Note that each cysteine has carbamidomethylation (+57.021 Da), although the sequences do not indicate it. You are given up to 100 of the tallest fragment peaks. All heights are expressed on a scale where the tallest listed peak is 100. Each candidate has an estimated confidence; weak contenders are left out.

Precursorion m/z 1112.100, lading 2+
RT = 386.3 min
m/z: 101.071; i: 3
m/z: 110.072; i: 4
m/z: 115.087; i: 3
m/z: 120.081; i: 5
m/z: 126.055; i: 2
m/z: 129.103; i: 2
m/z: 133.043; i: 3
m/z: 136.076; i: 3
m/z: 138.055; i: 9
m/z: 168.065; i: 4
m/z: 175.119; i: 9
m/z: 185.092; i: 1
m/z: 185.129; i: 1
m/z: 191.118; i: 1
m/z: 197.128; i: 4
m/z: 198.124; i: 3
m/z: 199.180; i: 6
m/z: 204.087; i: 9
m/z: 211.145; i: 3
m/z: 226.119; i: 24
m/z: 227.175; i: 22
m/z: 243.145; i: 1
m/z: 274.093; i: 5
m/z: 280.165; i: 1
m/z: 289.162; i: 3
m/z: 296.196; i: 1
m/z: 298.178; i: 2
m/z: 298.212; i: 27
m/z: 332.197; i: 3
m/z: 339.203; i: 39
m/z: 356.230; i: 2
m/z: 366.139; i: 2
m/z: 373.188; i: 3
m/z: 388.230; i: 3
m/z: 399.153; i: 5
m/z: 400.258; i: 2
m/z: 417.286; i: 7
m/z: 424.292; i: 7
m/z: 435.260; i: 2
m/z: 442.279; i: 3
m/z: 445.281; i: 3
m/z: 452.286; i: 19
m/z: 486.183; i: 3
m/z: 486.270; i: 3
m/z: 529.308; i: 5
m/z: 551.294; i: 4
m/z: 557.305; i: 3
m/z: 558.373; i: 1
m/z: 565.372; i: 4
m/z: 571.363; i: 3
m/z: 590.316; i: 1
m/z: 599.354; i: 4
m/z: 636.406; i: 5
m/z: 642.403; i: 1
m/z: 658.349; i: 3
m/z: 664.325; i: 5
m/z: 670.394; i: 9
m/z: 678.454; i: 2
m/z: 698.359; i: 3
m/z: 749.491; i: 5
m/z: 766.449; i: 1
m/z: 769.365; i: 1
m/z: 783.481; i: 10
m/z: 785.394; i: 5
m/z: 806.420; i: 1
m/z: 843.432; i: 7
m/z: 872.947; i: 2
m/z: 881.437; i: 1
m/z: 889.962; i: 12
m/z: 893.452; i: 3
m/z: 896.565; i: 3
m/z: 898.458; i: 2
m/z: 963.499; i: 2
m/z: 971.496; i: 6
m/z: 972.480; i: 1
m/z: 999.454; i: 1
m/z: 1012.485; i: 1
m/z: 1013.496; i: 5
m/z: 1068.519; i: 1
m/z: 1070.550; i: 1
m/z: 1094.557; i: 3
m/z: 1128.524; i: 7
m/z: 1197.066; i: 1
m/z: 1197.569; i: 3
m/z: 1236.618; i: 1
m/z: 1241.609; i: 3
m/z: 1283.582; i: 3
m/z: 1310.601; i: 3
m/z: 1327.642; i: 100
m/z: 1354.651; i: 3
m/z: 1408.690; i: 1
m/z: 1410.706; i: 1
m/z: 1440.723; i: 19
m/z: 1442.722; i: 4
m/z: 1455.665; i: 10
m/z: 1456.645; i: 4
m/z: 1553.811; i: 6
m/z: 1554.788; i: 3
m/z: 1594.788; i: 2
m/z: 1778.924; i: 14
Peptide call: LLAFPQLLPCVQGQESGPLR
Estimated confidence: 99%
Mods: only the fixed ones
Formula: C100H163N27O28S
Theoretical neutral mass: 2222.1882 Da
Protein match: Proline-rich protein 30 (PRR30, Q53SZ7)
Organism: Homo sapiens
Order not shown by the fragments: P5-Q6, P9-C10, G13-Q14, G17-L19
Ions assigned: {"101.07": "imm Q", "120.08": "imm F", "133.04": "imm C(cam)", "175.12": "y1", "185.13": "int(LA)", "198.12": "int(PQ-28)", "199.18": "a2", "211.15": "int(LP)", "226.12": "int(PQ)", "227.18": "b2", "298.21": "b3", "332.20": "int(LAF)", "339.20": "int(PQL)", "373.19": "int(FPQ)", "417.29": "a4", "442.28": "y4", "445.28": "b4", "452.29": "int(PQLL)", "486.27": "int(FPQL)", "529.31": "y5", "658.35": "y6", "664.33": "y12^2", "670.39": "b6", "766.45": "b7-17", "783.48": "b7", "843.43": "y8", "889.96": "y16^2", "896.57": "b8", "963.50": "y17^2", "971.50": "y9", "1070.55": "y10", "1327.64": "y12", "1440.72": "y13", "1553.81": "y14", "1778.92": "y16"}

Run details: Sampled organism(s): Homo sapiens. Experimental condition: material: ejaculated spermatozoa. Enzyme: trypsin. Fragmentation mode: HCD.